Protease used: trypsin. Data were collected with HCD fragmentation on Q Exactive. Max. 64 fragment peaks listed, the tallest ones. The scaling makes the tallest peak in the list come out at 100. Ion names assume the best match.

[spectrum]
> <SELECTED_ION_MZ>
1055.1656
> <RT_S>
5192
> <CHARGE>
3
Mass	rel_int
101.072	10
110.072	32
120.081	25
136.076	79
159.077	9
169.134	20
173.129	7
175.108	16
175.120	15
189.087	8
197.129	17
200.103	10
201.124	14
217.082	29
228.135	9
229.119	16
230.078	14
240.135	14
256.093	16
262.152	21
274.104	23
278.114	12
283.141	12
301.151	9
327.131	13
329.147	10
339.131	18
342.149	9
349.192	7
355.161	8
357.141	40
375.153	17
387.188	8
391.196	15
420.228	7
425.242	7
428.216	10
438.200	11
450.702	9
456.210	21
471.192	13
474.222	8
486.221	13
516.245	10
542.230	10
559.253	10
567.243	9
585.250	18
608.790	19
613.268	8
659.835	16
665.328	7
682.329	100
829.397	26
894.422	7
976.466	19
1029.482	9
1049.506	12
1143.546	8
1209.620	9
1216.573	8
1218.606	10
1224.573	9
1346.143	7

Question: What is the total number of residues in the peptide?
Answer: It has 26 residues.

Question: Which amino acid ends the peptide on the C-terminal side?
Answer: R, that is, arginine.

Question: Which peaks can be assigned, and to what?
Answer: 175.120 = y1+ +R, 262.152 = y2+ +S, 391.196 = y3+ +E, 682.329 = y6+ +PGH, 829.397 = y7+ +F, 976.466 = y8+ +F, 1218.606 = y9+ +K[+114.0429], 1029.482 = y16++, 1224.573 = y19++ +YNL, 217.082 = b2+ +TD, 274.104 = b3+ +G, 375.153 = b4+ +T, 474.222 = b5+ +V, 665.328 = y10-H2O++, 256.093 = b3-H2O+, 357.141 = b4-H2O+, 456.210 = b5-H2O+, 585.250 = b6-H2O+, 189.087 = a2+, 159.077 = int(GT), 173.129 = int(TV-CO), 201.124 = int(TV), 228.135 = int(NL), 229.119 = int(VE), 278.114 = int(YN), 387.188 = int(GTVE), 101.072 = imm. Q, 110.072 = imm. H, 120.081 = imm. F, 136.076 = imm. Y

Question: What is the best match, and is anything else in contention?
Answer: TDGTVEIYNLSANYFQEK[+114.0429]FFPGHESR
ID confidence: 0.99

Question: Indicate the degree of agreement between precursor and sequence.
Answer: The m/z calculates to 1055.1634, so the error is +2.1 ppm.